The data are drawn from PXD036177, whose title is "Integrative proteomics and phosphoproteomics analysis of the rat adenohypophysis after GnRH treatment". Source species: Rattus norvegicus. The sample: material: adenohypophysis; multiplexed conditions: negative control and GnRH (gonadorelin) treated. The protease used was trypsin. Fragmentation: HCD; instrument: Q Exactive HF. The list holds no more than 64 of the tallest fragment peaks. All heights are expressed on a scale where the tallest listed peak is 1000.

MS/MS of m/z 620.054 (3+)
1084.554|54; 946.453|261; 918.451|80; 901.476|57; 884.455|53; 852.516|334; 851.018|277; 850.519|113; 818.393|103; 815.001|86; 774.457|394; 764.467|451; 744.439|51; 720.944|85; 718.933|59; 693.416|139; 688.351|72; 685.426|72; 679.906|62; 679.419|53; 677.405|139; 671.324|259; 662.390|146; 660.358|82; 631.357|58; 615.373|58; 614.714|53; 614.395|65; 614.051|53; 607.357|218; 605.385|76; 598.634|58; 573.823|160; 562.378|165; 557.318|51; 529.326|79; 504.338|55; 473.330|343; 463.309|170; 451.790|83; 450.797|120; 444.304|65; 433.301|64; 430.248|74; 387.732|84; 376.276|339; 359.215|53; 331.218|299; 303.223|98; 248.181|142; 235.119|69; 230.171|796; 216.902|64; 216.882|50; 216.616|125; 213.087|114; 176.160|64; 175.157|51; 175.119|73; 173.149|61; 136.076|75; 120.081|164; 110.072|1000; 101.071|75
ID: (+229.16)-TPEMIVQK(+229.16)PK(+229.16)
Chance of being right: 99%
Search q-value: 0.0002 | Residues whose order the peaks leave open: P2-E3, I5-K8
Marked peaks: imm. Q = 101.07, cleaved tag = 230.17, a1 = 303.22, b1 = 331.22, y1 = 376.28, y2 = 473.33, a3 = 529.33, b3 = 557.32, prec-H2O+++ = 614.05, a4 = 660.36, b4 = 688.35, b8++ = 693.42, y9++ = 764.47